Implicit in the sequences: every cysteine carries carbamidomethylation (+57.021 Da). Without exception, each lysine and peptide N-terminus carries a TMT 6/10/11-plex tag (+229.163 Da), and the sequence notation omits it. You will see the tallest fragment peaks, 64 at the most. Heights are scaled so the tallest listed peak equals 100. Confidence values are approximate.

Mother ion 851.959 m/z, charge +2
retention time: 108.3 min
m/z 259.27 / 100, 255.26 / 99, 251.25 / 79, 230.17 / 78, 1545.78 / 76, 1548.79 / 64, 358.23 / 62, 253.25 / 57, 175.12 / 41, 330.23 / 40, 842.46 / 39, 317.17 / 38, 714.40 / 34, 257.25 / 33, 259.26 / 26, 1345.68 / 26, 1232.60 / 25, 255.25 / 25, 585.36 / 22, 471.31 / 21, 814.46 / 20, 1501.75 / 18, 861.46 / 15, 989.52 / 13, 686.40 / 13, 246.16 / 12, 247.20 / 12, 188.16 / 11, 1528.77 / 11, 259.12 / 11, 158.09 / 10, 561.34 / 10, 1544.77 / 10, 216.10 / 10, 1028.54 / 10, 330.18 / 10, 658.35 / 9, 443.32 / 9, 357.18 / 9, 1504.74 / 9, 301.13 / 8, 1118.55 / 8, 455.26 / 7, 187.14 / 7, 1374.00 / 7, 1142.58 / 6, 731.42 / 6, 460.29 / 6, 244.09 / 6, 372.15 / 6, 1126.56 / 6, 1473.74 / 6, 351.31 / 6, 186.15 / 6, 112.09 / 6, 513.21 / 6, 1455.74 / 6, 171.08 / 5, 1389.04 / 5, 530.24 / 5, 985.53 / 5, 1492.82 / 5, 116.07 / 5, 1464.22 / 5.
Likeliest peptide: QINEQWNTLTAR
Reliability: very strong, 99%
Elemental formula: C71[13C]4H120N21[15N]O23
Theoretical neutral mass: 1701.9001 Da
Bonds covered: 10 of 11
From protein: Spectrin alpha (MGAL_10B045158, A0A8B6D810)
Protein positions: 1275-1286
Residues the ladder does not order: L9-T10
Peaks accounted for:
112.09: imm. R-NH3
158.09: y1-NH3+
175.12: y1+
230.17: whole tag
246.16: y2+
330.18: y3-NH3+
330.23: a1+
357.18: internal-INE
358.23: b1+
372.15: internal-NEQ
443.32: a2+
460.29: y4+
471.31: b2+
530.24: internal-QWNT
561.34: y5+
585.36: b3+
658.35: y6-NH3+
686.40: a4+
714.40: b4+
814.46: a5+
842.46: b5+
861.46: y7+
989.52: y8+
1028.54: b6+
1118.55: y9+
1142.58: b7+
1232.60: y10+
1345.68: y11+

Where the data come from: The sample material stems from Mytilus galloprovincialis. The sample: run type: fraction series; material: hemocytes; tmt mix: 5 control and 5 Vibrio splendidus infected pools; fraction: high pH fraction 5. Digestion protease: trypsin. The measurements were made on LTQ Orbitrap Elite.